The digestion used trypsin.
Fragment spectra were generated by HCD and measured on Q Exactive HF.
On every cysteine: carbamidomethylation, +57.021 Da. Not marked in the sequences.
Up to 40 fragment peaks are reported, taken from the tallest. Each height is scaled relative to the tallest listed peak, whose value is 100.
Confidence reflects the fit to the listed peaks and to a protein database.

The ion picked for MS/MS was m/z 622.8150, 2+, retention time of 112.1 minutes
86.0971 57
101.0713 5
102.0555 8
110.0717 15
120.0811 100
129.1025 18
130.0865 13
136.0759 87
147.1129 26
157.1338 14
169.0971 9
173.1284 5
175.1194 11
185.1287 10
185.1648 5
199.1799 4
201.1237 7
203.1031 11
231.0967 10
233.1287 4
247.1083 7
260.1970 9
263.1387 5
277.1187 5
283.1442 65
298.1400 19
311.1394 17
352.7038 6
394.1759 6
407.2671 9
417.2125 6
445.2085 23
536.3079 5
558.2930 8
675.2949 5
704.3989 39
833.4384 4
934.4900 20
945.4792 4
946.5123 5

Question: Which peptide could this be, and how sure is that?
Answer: FYTEPAEFIK
ID confidence: 0.99

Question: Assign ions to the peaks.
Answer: imm L/I = 86.0971, imm E = 102.0555, imm F = 120.0811, y1-H2O = 129.1025, y1-NH3 = 130.0865, imm Y = 136.0759, y1 = 147.1129, PA internal = 169.0971, TE-CO internal = 203.1031, TE internal = 231.0967, y2 = 260.1970, EF internal = 277.1187, a2 = 283.1442, EPA internal = 298.1400, b2 = 311.1394, y6^2 = 352.7038, b3-H2O = 394.1759, y3 = 407.2671, PAEF internal = 445.2085, y4 = 536.3079, PAEFI internal = 558.2930, y6 = 704.3989, y7 = 833.4384, y8 = 934.4900

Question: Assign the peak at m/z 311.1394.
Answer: The peak at m/z 311.1394 comes from b2, that is, the first 2 residues (FY), charge 1+.

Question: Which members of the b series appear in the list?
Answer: b2.